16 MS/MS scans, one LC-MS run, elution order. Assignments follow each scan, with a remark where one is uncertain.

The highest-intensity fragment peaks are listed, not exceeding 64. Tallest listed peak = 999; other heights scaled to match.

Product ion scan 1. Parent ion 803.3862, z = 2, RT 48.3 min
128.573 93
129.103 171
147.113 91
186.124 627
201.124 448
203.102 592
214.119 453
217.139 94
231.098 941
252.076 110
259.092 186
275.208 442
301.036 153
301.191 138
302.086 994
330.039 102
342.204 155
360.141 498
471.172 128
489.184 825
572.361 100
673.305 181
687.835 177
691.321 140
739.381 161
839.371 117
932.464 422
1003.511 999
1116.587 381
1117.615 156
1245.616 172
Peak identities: y1 147.113 | y2 275.208 | y6 691.321 | y8 932.464 | y9 1003.511 | y10 1116.587 | y11 1245.616 | y12^2 687.835 | b2 231.098 | b3 360.141 | b4 489.184 | b6 673.305 | y1-H2O 129.103 | b4-H2O 471.172 | a2 203.102 | int. EE 259.092
Candidate: TEEEIAQLDDADKK via the M+1 peak, probability 99%
Intensity explained: 62%
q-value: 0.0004
Source protein: Ribosome-binding ATPase YchF (ychF, A0A3S6QR78)
Residues whose order the peaks leave open: T1-E2, Q7-L8, D9-D12

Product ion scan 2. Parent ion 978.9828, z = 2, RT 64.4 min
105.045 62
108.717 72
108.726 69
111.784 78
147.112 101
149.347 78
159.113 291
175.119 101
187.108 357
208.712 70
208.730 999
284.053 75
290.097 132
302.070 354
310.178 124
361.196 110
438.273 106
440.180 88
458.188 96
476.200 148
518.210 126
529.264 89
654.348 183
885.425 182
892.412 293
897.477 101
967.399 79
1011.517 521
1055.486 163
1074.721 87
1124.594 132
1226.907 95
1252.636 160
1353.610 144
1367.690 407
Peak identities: y1 147.112 | y2 310.178 | y3 438.273 | y5 654.348 | y8 897.477 | y9 1011.517 | y10 1124.594 | y11 1252.636 | y12 1367.690 | y16^2 885.425 | b2 187.108 | b5 476.200 | b5-H2O 458.188 | a2 159.113 | int. SDS 290.097
Candidate: SVSDSIDQINSGVTDKYK via the M+1 peak, probability 99%
Intensity explained: 48%
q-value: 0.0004
Source protein: PTS mannose/fructose/sorbose transporter subunit IIB (BSQ49_12355, A0A3S6QSQ2)
Residues whose order the peaks leave open: S1-V2, S3-S5, S11-V13, T14-D15

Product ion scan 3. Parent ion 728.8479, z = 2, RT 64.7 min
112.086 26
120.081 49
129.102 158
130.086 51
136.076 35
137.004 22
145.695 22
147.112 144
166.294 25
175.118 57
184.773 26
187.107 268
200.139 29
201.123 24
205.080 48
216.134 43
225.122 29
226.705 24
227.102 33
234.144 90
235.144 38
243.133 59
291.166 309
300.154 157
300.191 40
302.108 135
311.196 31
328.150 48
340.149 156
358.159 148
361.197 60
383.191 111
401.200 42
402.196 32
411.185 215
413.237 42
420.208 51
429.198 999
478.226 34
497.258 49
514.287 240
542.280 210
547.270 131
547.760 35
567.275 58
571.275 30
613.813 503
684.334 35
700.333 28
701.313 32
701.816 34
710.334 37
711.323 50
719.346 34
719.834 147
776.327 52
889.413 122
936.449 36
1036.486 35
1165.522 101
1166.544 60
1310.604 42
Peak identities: y1 147.112 | y2 234.144 | y3 291.166 | y4 420.208 | y5 567.275 | y10^2 613.813 | b6 776.327 | b7 889.413 | b8 1036.486 | b9 1165.522 | y1-H2O 129.102 | y1-NH3 130.086 | y2-H2O 216.134 | y4-H2O 402.196 | p-H2O^2 719.346 | p-NH3^2 719.834 | imm(R-NH3) 112.086 | imm(F) 120.081
Candidate: NDFRNELFEGSK via the M+1 peak, probability 99%
Intensity explained: 33%
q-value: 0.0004
Residues whose order the peaks leave open: N1-D2, F3-E6

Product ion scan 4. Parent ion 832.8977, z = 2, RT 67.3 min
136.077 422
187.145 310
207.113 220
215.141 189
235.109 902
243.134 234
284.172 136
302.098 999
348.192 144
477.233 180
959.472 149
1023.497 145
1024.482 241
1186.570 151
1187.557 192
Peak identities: y2 284.172 | y9 1023.497 | y10 1186.570 | b2 235.109 | b3 348.192 | b4 477.233 | a2 207.113 | int. LE-CO 215.141 | int. LE 243.134 | imm(Y) 136.077
Candidate: YALEYGTSALYM[+15.9949]HK via the M+2 peak, probability 90%
Intensity explained: 59%
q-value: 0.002
Source protein: Adenine phosphoribosyltransferase (apt, A0A3Q8CCK5)
Residues whose order the peaks leave open: Y1-A2, G6-M12, H13-K14

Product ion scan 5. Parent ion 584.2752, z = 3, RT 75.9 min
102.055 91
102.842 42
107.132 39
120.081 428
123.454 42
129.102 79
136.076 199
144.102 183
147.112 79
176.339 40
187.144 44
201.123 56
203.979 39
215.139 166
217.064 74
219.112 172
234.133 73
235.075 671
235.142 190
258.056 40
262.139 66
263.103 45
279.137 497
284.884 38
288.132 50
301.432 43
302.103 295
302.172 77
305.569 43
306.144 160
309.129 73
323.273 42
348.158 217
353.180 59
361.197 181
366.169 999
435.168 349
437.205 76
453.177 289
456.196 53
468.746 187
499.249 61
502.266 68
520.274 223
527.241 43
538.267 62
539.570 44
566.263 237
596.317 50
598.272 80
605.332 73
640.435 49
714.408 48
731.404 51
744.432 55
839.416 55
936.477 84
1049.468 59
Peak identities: y1 147.112 | y2 262.139 | y5 605.332 | y8 936.477 | y8^2 468.746 | b3 309.129 | b4 456.196 | b5 527.241 | b6 598.272 | y1-H2O 129.102 | imm(E) 102.055 | imm(F) 120.081
Candidate: GNHFAASEPSFMIVDK via the M+1 peak, probability 80%

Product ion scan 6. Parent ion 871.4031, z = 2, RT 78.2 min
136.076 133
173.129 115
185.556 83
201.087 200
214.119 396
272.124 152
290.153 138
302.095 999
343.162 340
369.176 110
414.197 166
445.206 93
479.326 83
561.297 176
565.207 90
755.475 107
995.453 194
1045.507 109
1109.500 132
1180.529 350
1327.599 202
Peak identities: y5 561.297 | y9 995.453 | y10 1109.500 | y11 1180.529 | y12 1327.599 | b3 214.119 | b4 343.162 | b5 414.197 | int. AE 201.087 | int. AAE 272.124 | int. AFA 290.153
Candidate: AAAEAFANGFDDGPLM[+15.9949]K via the M+1 peak, probability 90%
Intensity explained: 56%
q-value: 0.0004
Source protein: Aminotransferase (BSQ49_02385, A0A3Q8CLB4)
Residues whose order the peaks leave open: G9-D12, G13-K17

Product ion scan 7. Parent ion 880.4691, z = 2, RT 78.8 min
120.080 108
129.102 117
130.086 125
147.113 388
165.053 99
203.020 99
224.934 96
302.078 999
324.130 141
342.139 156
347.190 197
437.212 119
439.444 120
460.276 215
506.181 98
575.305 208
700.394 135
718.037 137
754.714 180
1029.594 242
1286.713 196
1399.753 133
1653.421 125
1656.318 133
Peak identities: y1 147.113 | y3 347.190 | y4 460.276 | y5 575.305 | y9 1029.594 | y12^2 700.394 | y1-H2O 129.102 | y1-NH3 130.086 | b4-H2O 342.139
Candidate: GNSTLQENVIKDLAEK via the M+1 peak, probability 90%
Intensity explained: 39%
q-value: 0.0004
Source protein: 2,5-diketo-D-gluconic acid reductase (BSQ49_00090, A0A3S6QLN6)
Residues whose order the peaks leave open: G1-T4, L5-E7, N8-K11, A14-E15

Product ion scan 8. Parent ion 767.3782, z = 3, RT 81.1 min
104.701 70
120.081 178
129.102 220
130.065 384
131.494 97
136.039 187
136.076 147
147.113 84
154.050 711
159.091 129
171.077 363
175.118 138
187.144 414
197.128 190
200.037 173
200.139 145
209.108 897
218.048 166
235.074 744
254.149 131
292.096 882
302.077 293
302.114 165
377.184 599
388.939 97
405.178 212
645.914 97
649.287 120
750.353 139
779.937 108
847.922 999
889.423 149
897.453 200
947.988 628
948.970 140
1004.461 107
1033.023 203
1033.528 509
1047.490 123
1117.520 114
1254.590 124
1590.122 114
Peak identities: y1 147.113 | y8 889.423 | y9 1004.461 | y10 1117.520 | y11 1254.590 | y15^2 847.922 | y16^2 897.453 | y17^2 947.988 | y19^2 1033.023 | b2 235.074 | b3 292.096 | b4 405.178 | y1-H2O 129.102 | y2-H2O 200.139 | b2-CH4SO 171.077 | a4 377.184 | imm(Y) 136.076 | y19^2+i 1033.528
Candidate: SM[+15.9949]GITVPVIMHLDHGNYEAAK via the M+1 peak, probability 99%
Intensity explained: 55%
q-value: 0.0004
Source protein: Fructose-1,6-bisphosphate aldolase, class II (BSQ49_08535, A0A3Q8CKL4)
Residues whose order the peaks leave open: S1-M2, P7-M10, H14-A20

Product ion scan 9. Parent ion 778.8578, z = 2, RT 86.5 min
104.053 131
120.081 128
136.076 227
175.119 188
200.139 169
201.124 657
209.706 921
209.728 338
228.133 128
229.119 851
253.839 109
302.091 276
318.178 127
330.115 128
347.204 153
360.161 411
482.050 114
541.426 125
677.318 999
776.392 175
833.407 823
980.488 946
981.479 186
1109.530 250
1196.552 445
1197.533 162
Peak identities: y1 175.119 | y3 347.204 | y6 677.318 | y7 776.392 | y8 833.407 | y9 980.488 | y10 1109.530 | y11 1196.552 | b2 229.119 | b3 360.161 | a2 201.124 | imm(M) 104.053 | imm(F) 120.081
Candidate: DIMSEFGVSQDTAR via the M+1 peak, probability 99%
Intensity explained: 67%
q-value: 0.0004
Residues whose order the peaks leave open: D1-I2, S9-D11, T12-A13

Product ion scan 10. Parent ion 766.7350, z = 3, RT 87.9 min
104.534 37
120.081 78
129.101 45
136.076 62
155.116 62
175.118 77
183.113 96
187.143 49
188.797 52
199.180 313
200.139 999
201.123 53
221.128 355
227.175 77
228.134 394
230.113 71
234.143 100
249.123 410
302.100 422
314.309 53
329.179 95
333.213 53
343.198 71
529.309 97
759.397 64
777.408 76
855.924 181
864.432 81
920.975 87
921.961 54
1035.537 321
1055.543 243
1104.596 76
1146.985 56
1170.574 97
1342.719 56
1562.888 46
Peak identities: y2 234.143 | y3 333.213 | y11 1104.596 | y13 1342.719 | y16^2 864.432 | y17^2 920.975 | y19^2 1035.537 | b2 228.134 | b3 329.179 | y1-H2O 129.101 | y16-NH3^2 855.924 | a2 200.139 | int. LS-H2O 183.113 | int. LS 201.123 | int. TQ 230.113 | int. ITQ 343.198
Candidate: NITQLQAWTHGELSGNTIVSK via the M+1 peak, probability 90%
Intensity explained: 50%
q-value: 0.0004
Source protein: DUF2207 domain-containing protein (BSQ49_08950, A0A3Q8CYE4)
Residues whose order the peaks leave open: N1-I2, Q6-W8, T9-H10, G11-I18, S20-K21

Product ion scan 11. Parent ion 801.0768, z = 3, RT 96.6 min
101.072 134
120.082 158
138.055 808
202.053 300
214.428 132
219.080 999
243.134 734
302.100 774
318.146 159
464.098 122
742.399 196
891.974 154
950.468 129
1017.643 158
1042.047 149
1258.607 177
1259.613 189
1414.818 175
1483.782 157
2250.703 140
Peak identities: y8 950.468 | y13 1483.782 | y13^2 742.399 | y16^2 891.974 | y19^2 1042.047 | b2 219.080 | b3 318.146 | imm(F) 120.082
Candidate: AM[+15.9949]VNSVGEIPHVTVFDDVIVDK via the M+1 peak, probability 60%

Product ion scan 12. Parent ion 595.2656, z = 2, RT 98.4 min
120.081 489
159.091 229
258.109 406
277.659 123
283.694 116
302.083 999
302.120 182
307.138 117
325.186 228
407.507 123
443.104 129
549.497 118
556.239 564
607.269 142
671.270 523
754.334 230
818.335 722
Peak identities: y4 556.239 | y5 671.270 | y6 818.335 | b3 258.109 | y5-CH4SO 607.269 | imm(F) 120.081
Candidate: EGALFDFM[+15.9949]DK via the M+1 peak, probability 85%
Intensity explained: 52%
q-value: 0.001
Source protein: Exopolyphosphatase (BSQ49_04575, A0A3S6QNK2)
Residues whose order the peaks leave open: E1-A3, F7-K10

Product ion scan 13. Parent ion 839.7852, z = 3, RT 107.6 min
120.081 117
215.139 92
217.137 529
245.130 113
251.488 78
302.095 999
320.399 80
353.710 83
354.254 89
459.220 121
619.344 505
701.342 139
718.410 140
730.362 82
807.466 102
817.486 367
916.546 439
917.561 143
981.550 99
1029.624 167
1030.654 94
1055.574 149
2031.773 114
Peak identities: y5 619.344 | y6 718.410 | y7 817.486 | y8 916.546 | y9 1029.624 | b6 459.220 | imm(F) 120.081
Candidate: GATAASGGKPATMDTGLIVVVPDFIK via the M+1 peak, probability 60%

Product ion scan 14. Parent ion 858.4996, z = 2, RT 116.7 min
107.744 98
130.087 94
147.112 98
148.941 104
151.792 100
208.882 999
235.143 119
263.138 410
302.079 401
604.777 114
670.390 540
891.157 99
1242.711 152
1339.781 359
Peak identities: y1 147.112 | y12 1339.781 | y12^2 670.390 | b2 263.138 | b11 1242.711 | y1-NH3 130.087 | a2 235.143
Candidate: YVIPPLGNQFINLVK via the M+1 peak, probability 90%
Intensity explained: 48%
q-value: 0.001
Source protein: Glutamine ABC transporter permease (BSQ49_01045, A0A3S6QM16)
Residues whose order the peaks leave open: Y1-V2, P4-I11, N12-V14

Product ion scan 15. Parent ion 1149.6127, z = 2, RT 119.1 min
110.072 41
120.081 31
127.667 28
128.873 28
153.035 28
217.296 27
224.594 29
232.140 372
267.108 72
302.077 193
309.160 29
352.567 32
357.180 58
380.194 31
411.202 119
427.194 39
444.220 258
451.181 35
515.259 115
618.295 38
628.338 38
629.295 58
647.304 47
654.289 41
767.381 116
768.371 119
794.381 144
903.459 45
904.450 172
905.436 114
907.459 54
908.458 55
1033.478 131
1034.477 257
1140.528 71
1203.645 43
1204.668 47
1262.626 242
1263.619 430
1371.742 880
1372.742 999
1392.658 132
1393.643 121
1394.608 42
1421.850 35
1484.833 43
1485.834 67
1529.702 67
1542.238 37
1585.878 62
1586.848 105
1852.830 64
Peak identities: y5 618.295 | y10 1203.645 | y12 1371.742 | y13 1484.833 | y14 1585.878 | b4 451.181 | b7-H2O 794.381 | b8-H2O 907.459 | imm(F) 120.081 | b8-H2O+i 908.458 | y12+i 1372.742 | y13+i 1485.834
Candidate: FSSEFLTLPAPLYIVNNNTR via the M+2 peak, probability 85%
Intensity explained: 38%
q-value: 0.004
Source protein: Sugar-binding domain-containing protein (BSQ49_11240, A0A3Q8CDD2)
Residues whose order the peaks leave open: F1-E4, F5-L6, P9-A10, P11-V15, N16-R20

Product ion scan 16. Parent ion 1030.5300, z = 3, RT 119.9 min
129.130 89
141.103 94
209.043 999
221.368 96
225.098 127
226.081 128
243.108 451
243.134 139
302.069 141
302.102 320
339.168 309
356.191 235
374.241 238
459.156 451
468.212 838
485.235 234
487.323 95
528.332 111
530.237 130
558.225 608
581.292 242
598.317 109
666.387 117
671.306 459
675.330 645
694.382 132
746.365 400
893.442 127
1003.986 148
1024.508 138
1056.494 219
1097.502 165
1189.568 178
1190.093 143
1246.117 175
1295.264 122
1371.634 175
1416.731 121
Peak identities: y3 374.241 | y4 487.323 | y19^2 1003.986 | y22^2 1189.568 | y23^2 1246.117 | b2 243.108 | b3 356.191 | b4 485.235 | b5 598.317 | b2-H2O 225.098 | b2-NH3 226.081 | b3-NH3 339.168 | b4-NH3 468.212 | b5-NH3 581.292 | b6-NH3 694.382 | p-NH3^3 1024.508
Candidate: QNLELIEELSNAYGVSGFEHNVSAIVQK via the M+1 peak, probability 90%
Intensity explained: 39%
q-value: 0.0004
Source protein: Peptidase M42 (BSQ49_05335, A0A3Q8CC28)
Residues whose order the peaks leave open: Q1-N2, E7-L9, S10-A24, V26-K28

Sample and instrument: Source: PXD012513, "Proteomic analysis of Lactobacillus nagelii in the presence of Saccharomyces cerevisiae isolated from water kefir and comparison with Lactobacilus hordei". Conditions of this sample: organism: Liquorilactobacillus hordei; strain: TMW 1.1822; material: whole culture cells; treatment: none (single culture); time: 10 hour; medium: water kefir medium. Protein digestion was performed with trypsin. Note that the data were acquired on Q Exactive HF with HCD fragmentation.